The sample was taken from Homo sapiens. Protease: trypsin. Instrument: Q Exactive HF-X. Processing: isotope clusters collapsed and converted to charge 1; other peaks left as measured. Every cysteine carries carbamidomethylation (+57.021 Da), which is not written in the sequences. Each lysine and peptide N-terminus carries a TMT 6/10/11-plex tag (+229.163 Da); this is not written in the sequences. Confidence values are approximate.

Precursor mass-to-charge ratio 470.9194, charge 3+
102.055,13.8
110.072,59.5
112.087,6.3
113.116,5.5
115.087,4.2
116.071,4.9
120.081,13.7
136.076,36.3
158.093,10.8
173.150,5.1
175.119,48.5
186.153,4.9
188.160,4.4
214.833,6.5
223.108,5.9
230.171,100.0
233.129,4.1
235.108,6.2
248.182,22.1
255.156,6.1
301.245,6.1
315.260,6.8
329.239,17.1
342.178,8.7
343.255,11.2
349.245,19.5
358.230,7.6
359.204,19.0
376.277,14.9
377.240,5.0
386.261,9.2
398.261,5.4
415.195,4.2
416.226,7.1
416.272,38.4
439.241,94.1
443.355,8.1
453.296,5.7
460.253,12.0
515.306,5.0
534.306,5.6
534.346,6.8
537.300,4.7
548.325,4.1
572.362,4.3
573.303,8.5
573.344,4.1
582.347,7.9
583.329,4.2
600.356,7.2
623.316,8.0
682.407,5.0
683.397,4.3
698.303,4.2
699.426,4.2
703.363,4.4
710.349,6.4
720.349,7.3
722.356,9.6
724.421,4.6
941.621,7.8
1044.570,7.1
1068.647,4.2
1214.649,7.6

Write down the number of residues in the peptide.
Residue count: 11.

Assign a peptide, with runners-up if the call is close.
1. VSPSTSYTPSR (0.99)

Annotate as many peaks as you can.
| m/z | ion |
|---|---|
| 112.087 | immonium R-NH3 |
| 136.076 | immonium Y |
| 158.093 | y1-NH3 |
| 175.119 | y1 |
| 230.171 | whole tag |
| 301.245 | a1 |
| 329.239 | b1 |
| 342.178 | y3-NH3 |
| 359.204 | y3 |
| 398.261 | b2-H2O |
| 416.272 | b2 |
| 460.253 | y4 |
| 572.362 | a4 |
| 582.347 | b4-H2O |
| 600.356 | b4 |
| 623.316 | y5 |
| 683.397 | b5-H2O |
| 710.349 | y6 |

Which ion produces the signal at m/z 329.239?
At m/z 329.239 the ion is b1, which denotes the first residue (V), charge 1+.

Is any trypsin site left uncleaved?
No.

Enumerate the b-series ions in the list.
b1, b2 and b4.